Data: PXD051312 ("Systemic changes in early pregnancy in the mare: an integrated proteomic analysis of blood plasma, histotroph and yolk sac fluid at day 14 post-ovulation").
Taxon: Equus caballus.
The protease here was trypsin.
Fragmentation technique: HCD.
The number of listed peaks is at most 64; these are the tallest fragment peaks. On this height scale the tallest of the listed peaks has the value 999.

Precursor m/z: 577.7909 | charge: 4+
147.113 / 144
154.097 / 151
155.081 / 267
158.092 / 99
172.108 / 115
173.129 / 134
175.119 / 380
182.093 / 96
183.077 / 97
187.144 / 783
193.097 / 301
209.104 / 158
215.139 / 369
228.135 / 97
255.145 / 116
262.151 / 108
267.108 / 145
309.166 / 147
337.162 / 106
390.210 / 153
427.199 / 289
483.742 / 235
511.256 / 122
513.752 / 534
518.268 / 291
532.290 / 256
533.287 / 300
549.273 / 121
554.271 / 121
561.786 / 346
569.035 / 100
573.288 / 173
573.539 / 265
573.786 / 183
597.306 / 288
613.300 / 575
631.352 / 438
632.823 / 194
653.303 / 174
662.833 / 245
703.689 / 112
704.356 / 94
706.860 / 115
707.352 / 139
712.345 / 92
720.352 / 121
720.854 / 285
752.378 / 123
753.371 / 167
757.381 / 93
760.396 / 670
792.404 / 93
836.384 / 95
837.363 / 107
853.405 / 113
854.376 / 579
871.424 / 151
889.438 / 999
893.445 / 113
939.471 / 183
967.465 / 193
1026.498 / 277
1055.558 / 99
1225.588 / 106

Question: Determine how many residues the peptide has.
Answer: 21 amino acid residues.

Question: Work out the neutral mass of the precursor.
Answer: Neutral mass = 4 × (m/z − 1.00728) = 2307.134 Da.

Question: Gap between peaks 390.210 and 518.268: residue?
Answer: The spacing comes out at 128.058. That corresponds to glutamine (Q), residue mass 128.059.

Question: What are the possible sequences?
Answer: QAAERNSNLVGAAHEELQQSR
ID confidence: 99%

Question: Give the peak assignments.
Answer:
y7	889.438
y6	760.396
b8-NH3	854.376
y11++	613.300
y8++	513.752
y5	631.352
y1	175.119
b11-H2O++	561.786
y4	518.268
b8-H2O++	427.199
b12-H2O++	597.306
y8	1026.498
parent-NH3++++	573.539
y12++	662.833
b9-H2O++	483.742
b13-H2O++	632.823
b9-NH3	967.465
parent-NH3++++ 13C	573.786
b6-NH3	653.303
parent-H2O++++	573.288
int(AH)	209.104
y3	390.210
y7-H2O	871.424
int(HE)	267.108
y9++	549.273
a2	172.108
y19+++	703.689
y2	262.151
int(GAAH)	337.162
y11	1225.588
y1-NH3	158.092
int(NL)	228.135
b2-NH3	183.077
b2-H2O	182.093